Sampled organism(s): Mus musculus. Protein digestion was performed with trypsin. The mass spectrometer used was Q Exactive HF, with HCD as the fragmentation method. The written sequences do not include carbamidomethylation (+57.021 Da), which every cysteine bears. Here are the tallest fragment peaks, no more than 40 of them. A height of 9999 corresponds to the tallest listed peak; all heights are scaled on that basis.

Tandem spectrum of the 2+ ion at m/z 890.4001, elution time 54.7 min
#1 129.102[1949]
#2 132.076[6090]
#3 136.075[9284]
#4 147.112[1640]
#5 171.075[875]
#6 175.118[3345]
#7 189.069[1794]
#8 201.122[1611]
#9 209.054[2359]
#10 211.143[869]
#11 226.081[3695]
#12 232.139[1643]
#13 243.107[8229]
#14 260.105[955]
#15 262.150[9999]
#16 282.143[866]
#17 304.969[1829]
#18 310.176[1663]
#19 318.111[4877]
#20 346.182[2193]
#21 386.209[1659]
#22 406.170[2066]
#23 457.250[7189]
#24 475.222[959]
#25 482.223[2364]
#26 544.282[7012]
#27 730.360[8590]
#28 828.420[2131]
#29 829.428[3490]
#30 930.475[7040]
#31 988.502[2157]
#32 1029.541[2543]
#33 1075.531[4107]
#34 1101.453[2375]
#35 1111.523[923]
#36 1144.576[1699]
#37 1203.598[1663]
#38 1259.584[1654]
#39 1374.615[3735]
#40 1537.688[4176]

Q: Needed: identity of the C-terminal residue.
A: R, arginine.

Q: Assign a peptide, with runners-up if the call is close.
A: MGEMQQSVSEVVEGNR - 98%

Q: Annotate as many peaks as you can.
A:
175.118 y1
189.069 b2
318.111 b3
346.182 y3
475.222 y4
988.502 y9
1075.531 y10
1203.598 y11
Probably co-isolated: NQYDNDVTVWSPQGR, charge 2, m/z 889.91; its peaks: y2 232.139, b2 243.107, b3 406.170, y4 457.250, y5 544.282, y6 730.360, y7 829.428, y8 930.475, y9 1029.541, y10 1144.576